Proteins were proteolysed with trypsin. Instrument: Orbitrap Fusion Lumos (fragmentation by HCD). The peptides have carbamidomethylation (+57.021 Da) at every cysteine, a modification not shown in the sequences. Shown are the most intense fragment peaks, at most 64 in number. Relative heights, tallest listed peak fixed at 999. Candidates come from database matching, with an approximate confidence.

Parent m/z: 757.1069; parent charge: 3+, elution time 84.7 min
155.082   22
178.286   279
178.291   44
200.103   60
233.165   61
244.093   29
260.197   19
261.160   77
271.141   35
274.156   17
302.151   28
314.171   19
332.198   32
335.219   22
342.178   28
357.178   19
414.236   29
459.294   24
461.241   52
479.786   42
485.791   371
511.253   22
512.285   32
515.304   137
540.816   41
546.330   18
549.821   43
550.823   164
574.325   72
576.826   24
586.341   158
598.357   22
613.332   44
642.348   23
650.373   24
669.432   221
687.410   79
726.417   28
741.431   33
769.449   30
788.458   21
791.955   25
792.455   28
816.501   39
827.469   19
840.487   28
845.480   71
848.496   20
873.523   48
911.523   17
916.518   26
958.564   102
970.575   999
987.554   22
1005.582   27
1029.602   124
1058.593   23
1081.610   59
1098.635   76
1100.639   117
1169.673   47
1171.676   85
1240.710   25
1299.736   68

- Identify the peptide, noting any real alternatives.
  IFAELLTGLAAAQPGFPLAQLK
Match confidence: 0.99
Other possibilities: none close

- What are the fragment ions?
  155.082	PG internal
200.103	AQ internal
233.165	a(2)
260.197	y(2)
261.160	b(2)
271.141	AAQ internal
302.151	PGF internal
314.171	AEL internal
332.198	b(3)
335.219	y(6) 2+
342.178	AAAQ internal
459.294	y(4)
461.241	b(4)
485.791	y(9) 2+
512.285	PGFPL internal
546.330	a(5)
549.821	y(10) 2+
574.325	b(5)
576.826	y(11)-NH3 2+
669.432	y(6)
687.410	b(6)
741.431	y(15) 2+
788.458	b(7)
791.955	y(16) 2+
792.455	y(16) 2+ iso1
816.501	y(7)
827.469	b(8)-H2O
845.480	b(8)
848.496	y(17) 2+
873.523	y(8)
958.564	b(9)
970.575	y(9)
1029.602	b(10)
1081.610	y(10)-NH3
1098.635	y(10)
1100.639	b(11)
1169.673	y(11)
1171.676	b(12)
1240.710	y(12)
1299.736	b(13)